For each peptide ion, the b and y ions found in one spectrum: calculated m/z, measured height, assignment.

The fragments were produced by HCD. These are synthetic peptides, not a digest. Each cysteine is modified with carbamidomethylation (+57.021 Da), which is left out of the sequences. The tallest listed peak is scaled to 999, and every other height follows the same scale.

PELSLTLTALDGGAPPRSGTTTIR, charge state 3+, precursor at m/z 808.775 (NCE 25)
175.1190	53	y1
227.1026	561	b2
340.1867	316	b3
427.2187	160	b4
540.3028	111	b5
543.3067	172	y10(2+)
578.8253	20	y11(2+)
635.8467	413	y13(2+)
641.3505	113	b6
693.3602	182	y14(2+)
749.9023	218	y15(2+)
754.4345	67	b7
785.4208	412	y16(2+)
835.9446	835	y17(2+)
855.4822	42	b8
892.4867	608	y18(2+)
943.0105	999	y19(2+)
999.5526	328	y20(2+)
1043.0686	518	y21(2+)
1099.6106	415	y22(2+)
1154.6304	28	b11
1164.1318	89	y23(2+)

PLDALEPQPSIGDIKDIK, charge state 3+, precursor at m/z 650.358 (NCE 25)
147.1128	191	y1
211.1441	353	b2
260.1969	685	y2
326.1711	176	b3
397.2082	190	b4
510.2922	305	b5
543.3137	822	y10(2+)
639.3348	999	b6
655.8694	723	y12(2+)
720.3907	109	y13(2+)
736.3876	96	b7
776.9327	98	y14(2+)
788.4512	329	y7
812.4512	124	y15(2+)
845.4384	438	b16(2+)
864.4462	326	b8
869.9647	712	y16(2+)
901.5353	112	y8
926.5068	159	y17(2+)
1085.6201	747	y10

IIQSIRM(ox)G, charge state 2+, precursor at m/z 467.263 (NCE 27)
223.0747	15	y2
227.1754	225	b2
246.6336	2	y4(2+)
290.1496	1	y5(2+)
354.1789	77	y6(2+)
355.2340	54	b3
356.2292	11	b6(2+)
379.1758	60	y3
410.7209	67	y7(2+)
429.7469	2	b7(2+)
442.2660	12	b4
492.2599	47	y4
579.2919	370	y5
707.3505	999	y6
711.4512	13	b6
820.4346	121	y7

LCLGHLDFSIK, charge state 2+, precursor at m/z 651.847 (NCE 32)
147.1128	447	y1
260.1969	156	y2
274.1220	834	b2
347.2289	110	y3
387.2061	55	b3
430.2372	212	y7(2+)
458.7480	181	y8(2+)
494.2973	311	y4
515.2900	339	y9(2+)
581.2864	174	b5
595.3054	609	y10(2+)
609.3243	252	y5
694.3705	90	b6
722.4083	347	y6
809.3975	189	b7
859.4672	266	y7
916.4887	999	y8
956.4658	95	b8
1029.5728	761	y9
1043.4979	246	b9
1156.5819	64	b10
1189.6034	114	y10

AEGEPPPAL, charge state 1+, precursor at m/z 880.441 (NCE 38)
201.0870	33	b2
203.1390	27	y2
258.1085	32	b3
300.1918	288	y3
387.1510	16	b4
397.2445	999	y4
484.2038	14	b5
494.2973	412	y5
581.2566	24	b6

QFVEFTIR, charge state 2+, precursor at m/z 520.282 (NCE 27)
175.1190	133	y1
268.6632	5	y4(2+)
276.1343	145	b2
288.2030	82	y2
375.2027	64	b3
382.7187	77	y6(2+)
389.2507	315	y3
456.2529	5	y7(2+)
504.2453	9	b4
536.3191	765	y4
665.3617	999	y5
764.4301	811	y6
911.4985	102	y7

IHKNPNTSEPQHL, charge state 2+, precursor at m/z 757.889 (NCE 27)
251.1503	854	b2
269.1608	356	y2
379.2452	348	b3
493.2881	567	b4
494.2722	507	y4
623.8124	37	b11(2+)
632.8177	517	y11(2+)
692.3419	477	b12(2+)
701.3471	855	y12(2+)
710.3468	63	y6
811.3945	78	y7
892.4636	42	b8
1021.5061	321	b9
1022.4902	999	y9
1136.5331	728	y10
1246.6174	271	b11
1264.6281	684	y11

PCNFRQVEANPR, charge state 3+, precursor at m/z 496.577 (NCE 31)
175.1190	21	y1
258.0907	66	b2
272.1717	33	y2
338.1552	21	b5(2+)
343.1850	2	y6(2+)
372.1336	14	b3
386.2146	16	y3
402.1845	46	b6(2+)
407.2143	3	y7(2+)
451.7187	20	b7(2+)
457.2518	95	y4
485.2649	25	y8(2+)
516.2400	23	b8(2+)
519.2020	6	b4
551.7585	14	b9(2+)
558.7991	71	y9(2+)
586.2944	88	y5
608.7800	12	b10(2+)
615.8206	447	y10(2+)
657.3064	4	b11(2+)
675.3032	11	b5
685.3628	32	y6
695.8359	999	y11(2+)
803.3617	11	b6
813.4213	27	y7
902.4301	3	b7
1031.4728	2	b8
1216.5527	4	b10

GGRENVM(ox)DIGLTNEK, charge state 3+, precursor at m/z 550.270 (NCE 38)
115.0502	17	b2
147.1128	146	y1
246.1266	7	y4(2+)
257.6221	11	b5(2+)
271.1513	66	b3
276.1554	149	y2
307.1562	39	b6(2+)
380.6740	46	b7(2+)
390.1983	278	y3
400.1939	67	b4
438.1874	82	b8(2+)
491.2460	478	y4
514.2368	480	b5
568.2868	28	y10(2+)
604.3301	132	y5
613.3052	614	b6
625.3083	38	y11(2+)
661.3515	999	y6
760.3406	129	b7
774.4356	113	y7
875.3676	349	b8
889.4625	149	y8
1036.4979	12	y9
1045.4731	21	b10